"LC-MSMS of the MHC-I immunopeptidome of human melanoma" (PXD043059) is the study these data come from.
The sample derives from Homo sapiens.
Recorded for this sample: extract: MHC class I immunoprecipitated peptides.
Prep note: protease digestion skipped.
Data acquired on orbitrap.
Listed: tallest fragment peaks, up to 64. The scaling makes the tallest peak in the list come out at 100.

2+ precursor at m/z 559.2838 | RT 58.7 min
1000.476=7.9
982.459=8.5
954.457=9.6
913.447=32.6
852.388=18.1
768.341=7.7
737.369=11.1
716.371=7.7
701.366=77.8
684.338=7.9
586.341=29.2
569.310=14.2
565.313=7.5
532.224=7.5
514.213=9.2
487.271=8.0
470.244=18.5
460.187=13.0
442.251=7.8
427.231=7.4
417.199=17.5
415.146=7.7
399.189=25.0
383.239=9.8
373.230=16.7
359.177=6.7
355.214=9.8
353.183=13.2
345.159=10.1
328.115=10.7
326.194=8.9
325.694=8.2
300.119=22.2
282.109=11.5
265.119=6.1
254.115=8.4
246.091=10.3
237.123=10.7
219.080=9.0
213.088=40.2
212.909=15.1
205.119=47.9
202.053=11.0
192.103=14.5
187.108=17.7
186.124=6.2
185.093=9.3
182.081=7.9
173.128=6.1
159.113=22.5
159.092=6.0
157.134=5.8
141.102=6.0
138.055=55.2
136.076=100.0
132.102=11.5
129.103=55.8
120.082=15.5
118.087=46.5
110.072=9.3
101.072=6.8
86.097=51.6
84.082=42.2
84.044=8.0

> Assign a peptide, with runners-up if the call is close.
1) KLMNVDPDSV, probability 99%

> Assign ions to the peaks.
84.082 -> imm K-NH3; 86.097 -> imm L/I; 118.087 -> y1; 187.108 -> y2-H2O; 205.119 -> y2; 282.109 -> int PDS-H2O; 300.119 -> int PDS; 328.115 -> int DPD; 345.159 -> int MNV; 355.214 -> b3-H2O; 359.177 -> int LMN; 373.230 -> b3; 399.189 -> y4-H2O; 415.146 -> int DPDS; 417.199 -> y4; 460.187 -> int MNVD; 470.244 -> b4-NH3; 487.271 -> b4; 514.213 -> y5-H2O; 532.224 -> y5; 569.310 -> b5-NH3; 586.341 -> b5; 684.338 -> b6-NH3; 701.366 -> b6; 913.447 -> b8; 982.459 -> b9-H2O; 1000.476 -> b9

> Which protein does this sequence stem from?
Growth arrest and DNA damage-inducible protein GADD45 beta (GADD45B, O75293), residues 45 to 54.

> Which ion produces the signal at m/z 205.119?
mz=205.119; ion=y2; description=the last 2 residues (SV), charge 1+

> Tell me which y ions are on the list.
y1, y2, y4 and y5.

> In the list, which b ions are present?
b3, b4, b5, b6, b8 and b9.